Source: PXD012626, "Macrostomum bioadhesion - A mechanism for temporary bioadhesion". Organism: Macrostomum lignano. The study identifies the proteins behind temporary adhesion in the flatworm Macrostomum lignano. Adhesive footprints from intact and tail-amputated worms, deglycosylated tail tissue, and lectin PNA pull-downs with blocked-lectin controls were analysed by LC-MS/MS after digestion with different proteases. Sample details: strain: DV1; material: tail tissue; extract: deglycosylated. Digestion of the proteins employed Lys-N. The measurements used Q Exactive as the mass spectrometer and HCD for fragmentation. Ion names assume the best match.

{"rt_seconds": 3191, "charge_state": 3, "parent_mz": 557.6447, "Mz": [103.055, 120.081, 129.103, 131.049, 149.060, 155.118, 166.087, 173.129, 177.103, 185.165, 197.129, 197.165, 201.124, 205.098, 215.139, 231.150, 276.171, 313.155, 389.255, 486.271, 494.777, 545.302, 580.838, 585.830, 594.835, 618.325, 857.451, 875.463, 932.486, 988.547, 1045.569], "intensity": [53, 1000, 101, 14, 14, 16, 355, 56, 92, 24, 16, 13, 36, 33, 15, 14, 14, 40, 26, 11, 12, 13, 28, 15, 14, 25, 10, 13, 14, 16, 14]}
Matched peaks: y1 166.09; y2 313.16; b2 276.17; b3 389.26; b5 618.33; b7 875.46; b8 988.55; b8^2+ 494.78; b9^2+ 545.30; b10^2+ 594.84; b4-NH3 486.27; b7-H2O 857.45; b10-H2O^2+ 585.83; int. TV-CO 173.13; int. GF-CO 177.10; int. IT-H2O 197.13; int. TV 201.12; int. GF 205.10; int. IT 215.14; F immonium 120.08
Leading candidate: KFINDKEITVIGFF
How sure: confident, 99%
Mods: none
Precursor error: +2.6 ppm
Backbone bonds with an ion: 9 of 13
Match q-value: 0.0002
Neutral mass: 1669.912 Da
Order not shown by the fragments: K1-F2, N4-D5, K6-E7, I11-G12